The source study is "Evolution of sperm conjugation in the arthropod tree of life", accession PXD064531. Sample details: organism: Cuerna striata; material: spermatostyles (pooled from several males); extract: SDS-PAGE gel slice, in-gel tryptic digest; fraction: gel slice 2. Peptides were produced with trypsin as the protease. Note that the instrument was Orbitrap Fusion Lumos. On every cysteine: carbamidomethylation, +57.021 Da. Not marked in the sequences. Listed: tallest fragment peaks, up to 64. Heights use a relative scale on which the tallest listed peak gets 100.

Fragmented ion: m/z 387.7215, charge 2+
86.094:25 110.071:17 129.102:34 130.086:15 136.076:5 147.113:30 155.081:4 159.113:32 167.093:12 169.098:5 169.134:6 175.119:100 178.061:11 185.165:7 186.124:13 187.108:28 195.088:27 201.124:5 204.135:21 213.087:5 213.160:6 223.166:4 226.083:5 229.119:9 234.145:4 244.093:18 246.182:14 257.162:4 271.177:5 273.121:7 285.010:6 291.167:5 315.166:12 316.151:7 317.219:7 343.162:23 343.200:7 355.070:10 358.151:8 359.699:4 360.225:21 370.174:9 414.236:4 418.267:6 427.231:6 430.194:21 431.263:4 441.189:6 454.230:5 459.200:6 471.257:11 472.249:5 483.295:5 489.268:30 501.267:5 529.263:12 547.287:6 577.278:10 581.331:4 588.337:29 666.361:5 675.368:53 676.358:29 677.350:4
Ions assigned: 147.113 is y1, 246.182 is y2, 360.225 is y3, 489.268 is y4, 588.337 is y5, 675.368 is y6, 187.108 is b2, 529.263 is b5, 129.102 is y1-H2O, 130.086 is y1-NH3, 343.200 is y3-NH3, 471.257 is y4-H2O, 169.098 is b2-H2O, 159.113 is a2, 501.267 is a5, 316.151 is internal SVE, 343.162 is internal VEN, 430.194 is internal SVEN
First choice: VSVENVK
Reliability: 99%
Modified residues: none
Chemical formula: C33H59N9O12
Monoisotopic mass: 773.4283 Da
From protein: dihydrolipoyl dehydrogenase (g.22764, A0A1B6H2C0)
Protein positions: 303-309
Stretches of unproven order: none
Probably co-isolated: GHYTIGK, 2+, precursor 388.21. Ions: 195.088 is b2, 204.135 is y2, 317.219 is y3, 358.151 is b3, 418.267 is y4, 459.200 is b4, 581.331 is y5